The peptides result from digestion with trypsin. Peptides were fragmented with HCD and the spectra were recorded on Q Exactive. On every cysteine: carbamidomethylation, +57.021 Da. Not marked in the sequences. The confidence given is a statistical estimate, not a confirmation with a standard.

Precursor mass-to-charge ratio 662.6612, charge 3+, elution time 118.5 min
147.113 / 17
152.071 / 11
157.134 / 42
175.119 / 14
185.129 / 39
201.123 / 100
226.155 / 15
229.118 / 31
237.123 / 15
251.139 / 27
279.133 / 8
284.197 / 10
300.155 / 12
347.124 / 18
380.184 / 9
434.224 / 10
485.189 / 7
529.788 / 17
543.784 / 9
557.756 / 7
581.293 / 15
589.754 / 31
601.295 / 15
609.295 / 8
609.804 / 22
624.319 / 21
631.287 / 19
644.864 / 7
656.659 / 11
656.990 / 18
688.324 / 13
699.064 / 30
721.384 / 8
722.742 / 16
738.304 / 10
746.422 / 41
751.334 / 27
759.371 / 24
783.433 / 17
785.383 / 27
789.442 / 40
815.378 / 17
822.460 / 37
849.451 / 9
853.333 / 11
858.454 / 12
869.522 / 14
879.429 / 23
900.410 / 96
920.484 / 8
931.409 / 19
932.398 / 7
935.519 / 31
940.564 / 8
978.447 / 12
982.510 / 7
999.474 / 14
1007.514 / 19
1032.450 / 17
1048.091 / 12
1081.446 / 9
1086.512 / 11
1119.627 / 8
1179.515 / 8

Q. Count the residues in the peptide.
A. 18 residues long.

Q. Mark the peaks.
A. 147.113 (y1), 434.224 (y4), 581.293 (y5), 785.383 (y7), 900.410 (y8), 999.474 (y9), 1086.512 (y10), 751.334 (y14++), 815.378 (y15++), 879.429 (y16++), 624.319 (y17+++), 229.118 (b2), 543.784 (b10++), 601.295 (b11++), 201.123 (a2), 656.659 (p-H2O+++), 656.990 (p-NH3+++)

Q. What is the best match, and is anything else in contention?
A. DLKKPGTCSVN(deam)GFFGTEK
Conf.: very strong, 99%